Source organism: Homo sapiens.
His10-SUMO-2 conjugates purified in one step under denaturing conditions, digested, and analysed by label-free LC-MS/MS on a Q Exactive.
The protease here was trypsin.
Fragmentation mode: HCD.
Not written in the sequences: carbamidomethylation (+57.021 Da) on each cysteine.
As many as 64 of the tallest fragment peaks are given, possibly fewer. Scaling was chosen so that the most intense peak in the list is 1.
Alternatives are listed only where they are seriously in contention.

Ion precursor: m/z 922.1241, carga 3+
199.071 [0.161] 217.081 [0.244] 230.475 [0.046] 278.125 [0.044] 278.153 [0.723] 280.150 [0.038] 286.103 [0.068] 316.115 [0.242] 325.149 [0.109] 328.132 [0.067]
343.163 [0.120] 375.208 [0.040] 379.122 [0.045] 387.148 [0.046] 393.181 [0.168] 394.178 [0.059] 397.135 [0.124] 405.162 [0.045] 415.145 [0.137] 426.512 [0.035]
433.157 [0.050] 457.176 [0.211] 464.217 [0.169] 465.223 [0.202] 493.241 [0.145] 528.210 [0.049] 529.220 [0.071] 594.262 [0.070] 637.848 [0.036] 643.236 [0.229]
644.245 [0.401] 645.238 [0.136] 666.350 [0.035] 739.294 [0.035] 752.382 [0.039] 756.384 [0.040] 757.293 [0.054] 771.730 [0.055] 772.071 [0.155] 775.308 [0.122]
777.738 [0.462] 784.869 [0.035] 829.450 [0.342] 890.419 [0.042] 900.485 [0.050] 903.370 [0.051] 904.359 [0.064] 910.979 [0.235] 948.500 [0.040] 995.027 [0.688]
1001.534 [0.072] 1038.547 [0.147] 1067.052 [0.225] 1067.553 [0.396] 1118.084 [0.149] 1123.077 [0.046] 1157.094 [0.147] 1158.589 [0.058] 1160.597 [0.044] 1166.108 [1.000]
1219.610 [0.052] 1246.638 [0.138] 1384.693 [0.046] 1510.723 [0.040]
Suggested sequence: ESSEPTGSPAPVIQHSSATAPSNGLSVR selected as M+1
Estimated confidence: 90%
Modified residues: none | Formula: C115H187N35O44 | Neutral mass: 2763.350 Da (M+1 peak) | Stretches of unproven order: E1-S2, S3-E4, P5-T6, P9-A10, P11-I13, Q14-H15, S16-A18, P21-R28
Annotation: y24 2+ (1166.108); y20 2+ (995.027); y22 2+ isotope (1067.553); y8 (829.450); b2 (217.081); y18 2+ (910.979); y22 2+ (1067.052); b2-H2O (199.071); y21 2+ (1038.547); y24-H2O 2+ (1157.094); y13 (1246.638); b4-H2O (415.145); b8 (775.308); internal PTGS (343.163); y10 (1001.534); b3-H2O (286.103); b8-H2O (757.293); b4 (433.157); y9 (900.485); a4 (405.162); y15 2+ (756.384)